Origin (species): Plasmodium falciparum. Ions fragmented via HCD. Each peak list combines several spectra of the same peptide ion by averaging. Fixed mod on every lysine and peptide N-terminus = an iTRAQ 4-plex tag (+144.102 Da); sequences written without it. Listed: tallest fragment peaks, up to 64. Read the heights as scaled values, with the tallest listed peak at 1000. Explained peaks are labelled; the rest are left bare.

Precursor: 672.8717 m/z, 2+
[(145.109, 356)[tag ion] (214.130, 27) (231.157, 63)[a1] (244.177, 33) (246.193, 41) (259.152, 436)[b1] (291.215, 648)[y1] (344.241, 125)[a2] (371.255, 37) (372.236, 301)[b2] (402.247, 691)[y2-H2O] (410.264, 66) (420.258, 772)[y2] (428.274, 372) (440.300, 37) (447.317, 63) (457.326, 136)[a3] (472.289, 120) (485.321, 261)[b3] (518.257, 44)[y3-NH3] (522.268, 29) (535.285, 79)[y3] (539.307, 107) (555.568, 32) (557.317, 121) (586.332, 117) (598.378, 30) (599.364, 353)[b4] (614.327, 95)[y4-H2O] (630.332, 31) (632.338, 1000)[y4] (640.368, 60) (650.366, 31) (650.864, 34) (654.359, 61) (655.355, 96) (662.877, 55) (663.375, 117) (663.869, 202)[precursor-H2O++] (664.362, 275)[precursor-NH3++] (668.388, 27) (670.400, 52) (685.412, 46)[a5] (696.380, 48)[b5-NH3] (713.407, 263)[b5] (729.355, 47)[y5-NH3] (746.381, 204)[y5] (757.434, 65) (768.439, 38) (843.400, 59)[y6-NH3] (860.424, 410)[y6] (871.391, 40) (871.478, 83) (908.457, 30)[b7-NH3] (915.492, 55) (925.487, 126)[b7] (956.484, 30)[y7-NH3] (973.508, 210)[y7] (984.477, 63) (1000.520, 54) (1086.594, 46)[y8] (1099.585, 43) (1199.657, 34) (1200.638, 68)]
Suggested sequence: NIINNPDEK
Confidence: 0.99
Other contenders: -
Chemical formula: C52[13C]6H97N15[15N]2O19 | Theoretical neutral mass: 1343.7289 Da